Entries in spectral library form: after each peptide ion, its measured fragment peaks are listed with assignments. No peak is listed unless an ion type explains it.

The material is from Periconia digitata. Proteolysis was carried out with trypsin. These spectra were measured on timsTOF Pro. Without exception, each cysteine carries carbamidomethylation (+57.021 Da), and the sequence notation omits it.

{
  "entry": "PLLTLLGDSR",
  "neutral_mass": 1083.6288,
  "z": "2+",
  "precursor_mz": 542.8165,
  "mz_values": [262.147,324.225,328.218,407.257,425.273,434.196,441.301,510.362,520.342,530.262,533.813,538.358,547.279,651.435,660.365,708.457,743.397,761.411,823.482,856.491,874.493,969.570,987.574,1084.628],
  "intensity_values": [7,4,2,5,5,9,1,5,4,2,5,4,28,5,25,1,3,74,3,3,100,2,26,26],
  "ann": ["y2","b3","internal LLT","b4-H2O","b4","y4","internal LLTL","a5","b5-H2O","y5-NH3","precursor-H2O++","b5","y5","b6","y6","b7","y7-H2O","y7","b8","y8-H2O","y8","y9-H2O","y9","precursor"]
}
Reliability: firm, 99%

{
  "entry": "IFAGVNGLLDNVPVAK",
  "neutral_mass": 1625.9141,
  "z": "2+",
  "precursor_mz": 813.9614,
  "mz_values": [332.193,375.197,389.211,414.267,460.285,488.281,513.303,574.331,585.296,602.325,627.378,642.316,659.345,675.373,742.405,755.405,772.432,855.486,885.509,968.575,1000.554,1025.592,1114.587,1139.637,1196.627,1213.644,1238.709,1295.725,1366.773,1513.825,1626.910],
  "intensity_values": [1,2,3,14,5,8,1,1,1,5,3,2,3,1,11,2,6,17,1,6,2,13,1,19,3,8,3,8,23,10,100],
  "ann": ["b3","internal FAGV","b4","y4","a5","b5","y10++","a6","b6-NH3","b6","y6","b7-NH3","b7","y14-NH3++","y7","b8-NH3","b8","y8","b9","y9","b10","y10","b11","y11","b12-NH3","b12","y12","y13","y14","y15","precursor"]
}
Reliability: firm, 99%

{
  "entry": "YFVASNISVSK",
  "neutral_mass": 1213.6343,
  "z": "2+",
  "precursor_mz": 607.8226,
  "mz_values": [283.142,311.138,515.318,533.325,598.813,647.374,734.402,805.441,904.503,1051.566],
  "intensity_values": [8,12,16,5,5,3,10,100,51,6],
  "ann": ["a2","b2","y5-H2O","y5","precursor-H2O++","y6","y7","y8","y9","y10"]
}
Reliability: firm, 99%

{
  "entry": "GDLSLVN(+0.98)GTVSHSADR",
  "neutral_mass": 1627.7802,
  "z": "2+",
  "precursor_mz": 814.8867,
  "mz_values": [355.156,468.243,486.250,672.303,700.350,771.371,806.390,872.413,929.437,1044.468,1143.527,1256.628,1456.714,1628.770],
  "intensity_values": [3,2,1,4,2,2,3,1,7,12,7,3,6,100],
  "ann": ["b4-H2O","b5-H2O","b5","y6","b7","y7","precursor-NH3++","y8","y9","y10","y11","y12","y14","precursor"]
}
Reliability: firm, 99%